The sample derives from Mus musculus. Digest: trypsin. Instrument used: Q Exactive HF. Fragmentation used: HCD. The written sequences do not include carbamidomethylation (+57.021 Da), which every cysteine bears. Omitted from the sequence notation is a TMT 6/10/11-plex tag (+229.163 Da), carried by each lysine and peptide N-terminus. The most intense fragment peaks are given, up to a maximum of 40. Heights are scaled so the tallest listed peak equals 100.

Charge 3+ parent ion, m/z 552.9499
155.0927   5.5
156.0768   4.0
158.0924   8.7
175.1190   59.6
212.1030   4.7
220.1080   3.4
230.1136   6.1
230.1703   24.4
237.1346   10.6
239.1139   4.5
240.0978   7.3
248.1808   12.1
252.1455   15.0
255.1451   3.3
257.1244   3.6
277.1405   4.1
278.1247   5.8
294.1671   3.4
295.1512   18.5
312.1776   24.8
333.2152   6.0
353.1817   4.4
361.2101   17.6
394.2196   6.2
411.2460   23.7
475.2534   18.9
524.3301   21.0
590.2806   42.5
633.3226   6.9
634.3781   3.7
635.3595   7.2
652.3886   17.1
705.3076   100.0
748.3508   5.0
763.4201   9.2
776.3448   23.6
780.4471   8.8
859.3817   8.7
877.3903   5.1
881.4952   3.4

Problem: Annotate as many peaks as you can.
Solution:
175.1190 → y1 +R
312.1776 → y2 +H
411.2460 → y3 +V
524.3301 → y4 +L
652.3886 → y5 +Q
780.4471 → y6 +Q
881.4952 → y7 +T
361.2101 → b1 +M
475.2534 → b2 +N
590.2806 → b3 +D
705.3076 → b4 +D
776.3448 → b5 +A
877.3903 → b6 +T
158.0924 → y1-NH3
294.1671 → y2-H2O
295.1512 → y2-NH3
394.2196 → y3-NH3
635.3595 → y5-NH3
763.4201 → y6-NH3
859.3817 → b6-H2O
333.2152 → a1
748.3508 → a5
212.1030 → internal TQ-H2O
230.1136 → internal TQ
237.1346 → internal VH
257.1244 → internal QQ
230.1703 → whole tag

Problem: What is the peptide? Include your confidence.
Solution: MNDDATQQLVHR, 99%